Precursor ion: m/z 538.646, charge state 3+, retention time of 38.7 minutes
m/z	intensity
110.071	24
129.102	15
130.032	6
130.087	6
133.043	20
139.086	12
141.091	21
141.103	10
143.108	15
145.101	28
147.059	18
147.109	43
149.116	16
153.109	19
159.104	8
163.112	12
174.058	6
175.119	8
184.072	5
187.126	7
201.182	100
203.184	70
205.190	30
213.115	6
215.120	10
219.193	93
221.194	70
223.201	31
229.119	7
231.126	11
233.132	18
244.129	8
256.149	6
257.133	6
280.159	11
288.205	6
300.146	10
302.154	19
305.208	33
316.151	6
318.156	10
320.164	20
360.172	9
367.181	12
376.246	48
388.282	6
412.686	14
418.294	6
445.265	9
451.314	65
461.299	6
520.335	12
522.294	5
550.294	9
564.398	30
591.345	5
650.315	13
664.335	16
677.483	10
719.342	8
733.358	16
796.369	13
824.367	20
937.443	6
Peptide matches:
1. [+304.2054]-AC[+71.0371]NC[+57.0215]LLLK[+304.2054] (0.90)
Mods: an iTRAQ 8-plex tag on the N-terminus, propionamide on C2, carbamidomethylation on C4 and an iTRAQ 8-plex tag on K8 | Formula: C56[13C]14H124N18[15N]2O18S2 | Share of listed intensity explained: 23% | Bonds covered: 7 of 7 | Stretches of unproven order: none
Matched peaks: 451.31 is y1 | 564.40 is y2 | 677.48 is y3 | 376.25 is b1 | 550.29 is b2 | 664.34 is b3 | 824.37 is b4 | 937.44 is b5 | 522.29 is a2 | 796.37 is a4 | 133.04 is imm(C(cam)) | 305.21 is whole tag

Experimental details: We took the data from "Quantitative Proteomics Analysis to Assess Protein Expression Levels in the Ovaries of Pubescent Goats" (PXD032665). The sample under study is from Capra hircus. Ovarian proteins extracted, trypsin digested, iTRAQ labelled and pooled; Easy-nLC 1200 C18 nano-LC (60 min gradient) coupled to Orbitrap Exploris 480, nano-ESI positive, data-dependent acquisition with HCD. Experimental condition: strain: Anhui white goat; material: ovary; itraq mix: prepubertal and pubertal ovaries. Digestion was done with trypsin.